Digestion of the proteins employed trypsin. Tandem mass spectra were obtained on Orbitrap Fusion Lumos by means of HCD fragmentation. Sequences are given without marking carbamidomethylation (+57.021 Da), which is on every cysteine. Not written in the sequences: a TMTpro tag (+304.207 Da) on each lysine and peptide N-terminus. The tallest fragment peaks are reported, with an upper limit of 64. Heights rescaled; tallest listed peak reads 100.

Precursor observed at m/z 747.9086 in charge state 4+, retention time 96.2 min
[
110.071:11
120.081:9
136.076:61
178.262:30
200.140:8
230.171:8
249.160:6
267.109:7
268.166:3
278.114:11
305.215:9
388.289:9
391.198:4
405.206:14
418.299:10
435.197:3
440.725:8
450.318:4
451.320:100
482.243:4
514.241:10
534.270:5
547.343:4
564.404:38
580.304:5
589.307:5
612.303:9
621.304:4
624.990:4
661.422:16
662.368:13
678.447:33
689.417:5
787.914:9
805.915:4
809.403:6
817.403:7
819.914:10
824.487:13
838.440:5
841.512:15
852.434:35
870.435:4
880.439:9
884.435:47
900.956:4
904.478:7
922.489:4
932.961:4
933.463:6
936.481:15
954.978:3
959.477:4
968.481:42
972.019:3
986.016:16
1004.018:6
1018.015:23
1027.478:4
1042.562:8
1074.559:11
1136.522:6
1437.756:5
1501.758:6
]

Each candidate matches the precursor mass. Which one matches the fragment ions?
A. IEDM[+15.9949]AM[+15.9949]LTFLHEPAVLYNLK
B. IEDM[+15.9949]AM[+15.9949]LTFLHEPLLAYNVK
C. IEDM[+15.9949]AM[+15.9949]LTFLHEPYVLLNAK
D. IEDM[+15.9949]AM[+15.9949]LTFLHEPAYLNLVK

A, sequence IEDM[+15.9949]AM[+15.9949]LTFLHEPAVLYNLK.

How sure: high, 99%
Labelled peaks:
ion	m/z
immonium H	110.071
immonium F	120.081
immonium Y	136.076
int HE	267.109
int PAV	268.166
int YN	278.114
tag ion	305.215
int LYN	391.198
b1	418.299
int HEPA	435.197
y1	451.320
b2	547.343
y2	564.404
y3-17	661.422
b3	662.368
y3	678.447
b4	809.403
b11^2+	819.914
y4-17	824.487
y4	841.512
b5	880.439
b12^2+	884.435
b13^2+	932.961
b13^2+ 13C	933.463
b14-18^2+	959.477
b14^2+	968.481
b15^2+	1018.015
b6	1027.478
b16^2+	1074.559
b10-64	1437.756
b10	1501.758